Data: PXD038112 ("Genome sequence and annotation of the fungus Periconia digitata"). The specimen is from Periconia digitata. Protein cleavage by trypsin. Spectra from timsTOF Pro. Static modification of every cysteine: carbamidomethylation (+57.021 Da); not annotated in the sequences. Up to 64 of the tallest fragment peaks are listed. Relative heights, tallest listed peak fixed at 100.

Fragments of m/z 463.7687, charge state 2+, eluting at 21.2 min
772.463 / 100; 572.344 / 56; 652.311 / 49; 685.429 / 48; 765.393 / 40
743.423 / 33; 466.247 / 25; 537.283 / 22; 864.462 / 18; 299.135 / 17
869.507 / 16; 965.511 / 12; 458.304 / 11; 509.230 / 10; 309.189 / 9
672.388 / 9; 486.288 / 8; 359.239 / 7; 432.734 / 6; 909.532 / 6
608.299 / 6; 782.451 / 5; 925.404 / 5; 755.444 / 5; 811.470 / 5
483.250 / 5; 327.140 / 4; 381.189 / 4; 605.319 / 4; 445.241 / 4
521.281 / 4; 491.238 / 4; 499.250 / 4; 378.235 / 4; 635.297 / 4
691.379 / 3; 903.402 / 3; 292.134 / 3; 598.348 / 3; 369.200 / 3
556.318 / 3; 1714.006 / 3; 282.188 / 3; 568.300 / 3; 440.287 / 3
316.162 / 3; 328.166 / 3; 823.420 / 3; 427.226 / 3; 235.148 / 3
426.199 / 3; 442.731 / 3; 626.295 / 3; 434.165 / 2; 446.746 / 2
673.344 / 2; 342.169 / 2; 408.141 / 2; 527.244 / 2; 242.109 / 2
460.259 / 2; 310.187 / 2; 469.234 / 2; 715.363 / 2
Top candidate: GPSINVALR
Est. probability: 99%
Alternative assignments: none in contention
Calculated monoisotopic mass: 925.5345 Da; Bonds covered: 6 of 8; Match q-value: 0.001
Matched peaks:
ion	m/z
b3	242.109
y3	359.239
y4	458.304
b5	469.234
b6	568.300
y5	572.344
y6	685.429
y7-NH3	755.444
y7	772.463
y8	869.507